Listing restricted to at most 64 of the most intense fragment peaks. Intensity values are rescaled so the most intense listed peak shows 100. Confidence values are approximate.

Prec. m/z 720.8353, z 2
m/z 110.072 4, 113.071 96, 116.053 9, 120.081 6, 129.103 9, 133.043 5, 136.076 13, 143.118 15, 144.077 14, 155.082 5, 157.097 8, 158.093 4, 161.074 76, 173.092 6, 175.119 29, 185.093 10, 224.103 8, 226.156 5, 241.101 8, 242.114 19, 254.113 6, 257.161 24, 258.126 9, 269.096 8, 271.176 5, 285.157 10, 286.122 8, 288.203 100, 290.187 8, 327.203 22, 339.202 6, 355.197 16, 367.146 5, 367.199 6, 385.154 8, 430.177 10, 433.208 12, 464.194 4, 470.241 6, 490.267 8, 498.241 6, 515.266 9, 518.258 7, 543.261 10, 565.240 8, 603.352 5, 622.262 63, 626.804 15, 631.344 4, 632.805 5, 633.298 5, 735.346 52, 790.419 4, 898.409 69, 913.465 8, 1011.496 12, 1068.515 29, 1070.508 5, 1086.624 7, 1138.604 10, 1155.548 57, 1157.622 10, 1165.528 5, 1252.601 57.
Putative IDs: {"(+57.02)-MPSGLYLGTC(+57.02)ER": "more likely than not", "M(+57.02)PSGLYLGTC(+57.02)ER": "less likely"}
The fragments leave the site open.
Neutral mass: 1439.656 Da
Labelled peaks under the best match: 133.043 C(cam) immonium, 136.076 Y immonium, 157.097 int. PS-CO, 158.093 y1-NH3, 161.074 a1, 175.119 y1, 185.093 int. PS, 224.103 int. PSG-H2O, 242.114 int. PSG, 258.126 a2, 286.122 b2, 355.197 int. PSGL, 430.177 b4, 464.194 y3, 515.266 a5, 518.258 int. PSGLY, 543.261 b5, 565.240 y4, 622.262 y5, 626.804 y11 2+, 631.344 int. PSGLYL, 735.346 y6, 898.409 y7, 1011.496 y8, 1068.515 y9, 1155.548 y10, 1252.601 y11

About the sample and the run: Sampled organism(s): Sus scrofa domesticus. Sample details: material: decellularized heart extracellular matrix hydrogel. Digestion enzyme: trypsin. The instrument was Q Exactive HF, and the fragmentation method was HCD.